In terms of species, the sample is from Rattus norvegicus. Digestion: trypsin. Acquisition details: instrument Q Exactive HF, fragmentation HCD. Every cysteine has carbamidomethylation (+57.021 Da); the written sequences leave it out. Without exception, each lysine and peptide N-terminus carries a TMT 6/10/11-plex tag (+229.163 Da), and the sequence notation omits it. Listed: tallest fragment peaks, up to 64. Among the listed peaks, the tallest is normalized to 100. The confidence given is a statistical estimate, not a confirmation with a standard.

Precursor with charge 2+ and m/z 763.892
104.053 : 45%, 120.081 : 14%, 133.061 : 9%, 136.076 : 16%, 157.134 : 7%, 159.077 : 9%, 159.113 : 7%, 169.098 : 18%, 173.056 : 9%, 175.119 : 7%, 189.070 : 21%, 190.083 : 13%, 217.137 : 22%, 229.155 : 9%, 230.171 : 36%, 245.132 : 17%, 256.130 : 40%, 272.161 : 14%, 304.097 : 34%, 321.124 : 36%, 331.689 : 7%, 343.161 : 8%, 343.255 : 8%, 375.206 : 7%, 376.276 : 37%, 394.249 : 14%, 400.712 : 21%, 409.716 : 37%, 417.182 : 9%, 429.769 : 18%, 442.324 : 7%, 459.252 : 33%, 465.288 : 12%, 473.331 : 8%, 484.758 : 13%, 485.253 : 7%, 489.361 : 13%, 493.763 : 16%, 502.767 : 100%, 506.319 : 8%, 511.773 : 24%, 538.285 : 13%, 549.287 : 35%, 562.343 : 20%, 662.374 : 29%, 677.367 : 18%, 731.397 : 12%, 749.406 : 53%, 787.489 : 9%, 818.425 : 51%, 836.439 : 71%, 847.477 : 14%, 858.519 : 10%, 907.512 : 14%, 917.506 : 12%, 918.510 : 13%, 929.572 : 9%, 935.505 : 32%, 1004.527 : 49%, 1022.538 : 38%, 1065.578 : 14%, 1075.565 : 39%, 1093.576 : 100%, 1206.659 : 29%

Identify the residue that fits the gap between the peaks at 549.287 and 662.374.
gap=113.087; residue=leucine or isoleucine (L/I); residue mass=113.084

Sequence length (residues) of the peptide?
Peptide length = 13 residues.

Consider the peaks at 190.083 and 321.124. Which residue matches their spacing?
The separation is 131.041, consistent with methionine (M) at residue mass 131.040.

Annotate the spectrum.
133.061: y1 +N
190.083: y2 +G
321.124: y3 +M
549.287: b3 +FGD
662.374: b4 +L
749.406: b5 +S
836.439: b6 +S
935.505: b7 +V
1022.538: b8 +S
1093.576: b9 +A
1206.659: b10 +I
173.056: y2-NH3
304.097: y3-NH3
417.182: y4-NH3
731.397: b5-H2O
818.425: b6-H2O
1004.527: b8-H2O
1075.565: b9-H2O
907.512: a7
1065.578: a9
159.077: internal SA
189.070: internal MG
217.137: internal IM-CO
245.132: internal IM
272.161: internal SAI
104.053: immonium M
120.081: immonium F
230.171: whole tag

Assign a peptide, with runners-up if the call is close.
FGDLSSVSAIMGN
Confidence: 0.99

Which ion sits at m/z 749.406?
m/z 749.406 is b5: the first 5 residues (FGDLS), charge 1+.

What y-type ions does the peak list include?
y1, y2 and y3.